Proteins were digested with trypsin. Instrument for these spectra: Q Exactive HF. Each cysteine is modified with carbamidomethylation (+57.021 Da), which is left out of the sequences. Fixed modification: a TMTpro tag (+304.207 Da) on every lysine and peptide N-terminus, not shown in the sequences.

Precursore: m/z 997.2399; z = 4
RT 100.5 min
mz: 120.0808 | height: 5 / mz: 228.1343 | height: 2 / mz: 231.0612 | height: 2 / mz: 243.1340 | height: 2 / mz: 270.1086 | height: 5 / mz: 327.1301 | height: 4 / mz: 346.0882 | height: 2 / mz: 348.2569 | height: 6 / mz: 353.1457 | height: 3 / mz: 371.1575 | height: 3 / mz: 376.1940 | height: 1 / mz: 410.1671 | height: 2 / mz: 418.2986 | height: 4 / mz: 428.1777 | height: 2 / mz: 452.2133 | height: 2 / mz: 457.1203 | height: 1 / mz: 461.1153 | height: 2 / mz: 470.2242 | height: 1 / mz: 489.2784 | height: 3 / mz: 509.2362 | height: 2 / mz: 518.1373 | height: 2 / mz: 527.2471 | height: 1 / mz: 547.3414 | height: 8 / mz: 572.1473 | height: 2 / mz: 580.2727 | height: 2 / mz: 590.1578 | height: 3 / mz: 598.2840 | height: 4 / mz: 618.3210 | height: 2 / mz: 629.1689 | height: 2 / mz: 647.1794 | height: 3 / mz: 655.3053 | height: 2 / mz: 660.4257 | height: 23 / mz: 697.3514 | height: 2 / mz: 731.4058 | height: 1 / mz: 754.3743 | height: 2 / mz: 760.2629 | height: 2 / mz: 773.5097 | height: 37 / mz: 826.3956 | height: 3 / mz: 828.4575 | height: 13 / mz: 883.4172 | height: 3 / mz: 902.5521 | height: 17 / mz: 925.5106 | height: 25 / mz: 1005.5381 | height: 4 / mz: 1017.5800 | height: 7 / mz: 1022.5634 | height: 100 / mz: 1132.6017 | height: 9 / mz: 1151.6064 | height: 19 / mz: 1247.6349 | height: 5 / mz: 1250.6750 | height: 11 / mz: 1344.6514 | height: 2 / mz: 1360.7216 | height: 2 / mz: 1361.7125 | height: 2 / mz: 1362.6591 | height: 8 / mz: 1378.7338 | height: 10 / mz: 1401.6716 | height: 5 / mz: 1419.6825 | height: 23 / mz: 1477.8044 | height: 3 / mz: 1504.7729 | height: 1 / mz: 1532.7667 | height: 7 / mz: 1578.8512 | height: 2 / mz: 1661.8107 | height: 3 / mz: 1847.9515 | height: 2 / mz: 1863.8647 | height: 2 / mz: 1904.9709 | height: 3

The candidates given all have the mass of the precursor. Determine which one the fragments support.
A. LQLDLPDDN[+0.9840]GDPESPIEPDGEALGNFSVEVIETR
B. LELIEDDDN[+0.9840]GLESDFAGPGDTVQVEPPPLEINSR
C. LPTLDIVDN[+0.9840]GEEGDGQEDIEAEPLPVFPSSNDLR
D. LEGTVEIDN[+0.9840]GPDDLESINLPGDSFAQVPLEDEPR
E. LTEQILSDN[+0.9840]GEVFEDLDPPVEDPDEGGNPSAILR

Choice B (LELIEDDDN[+0.9840]GLESDFAGPGDTVQVEPPPLEINSR).

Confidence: 99%
Peak annotations: 1022.56 y9, 773.51 b4, 925.51 y8, 660.43 b3, 1419.68 b10, 1151.61 y10, 902.55 b5, 828.46 y7, 1250.68 y11, 1378.73 y12, 1132.60 b7, 547.34 b2, 1362.66 b9, 1017.58 b6, 1532.77 b11, 1401.67 b10-H2O, 1247.63 b8, 270.11 int(PGD), 120.08 imm(F), 1005.54 y9-NH3, 327.13 int(GPGD), 418.30 b1, 598.28 int(PGDTVQ), 489.28 y4, 1477.80 y13, 1904.97 y18, 1661.81 b12, 371.16 int(PGDT), 618.32 y5, 1361.71 y12-NH3, 461.12 int(DDDN[+0.9840]), 243.13 int(EL), 228.13 int(VQ), 1344.65 b9-H2O, 1847.95 y17, 231.06 int(DD), 1578.85 y14, 346.09 int(DDD), 1360.72 y12-H2O, 1863.86 b14, 731.41 y6, 1504.77 a11, 376.19 y3, 470.22 int(PGDTV)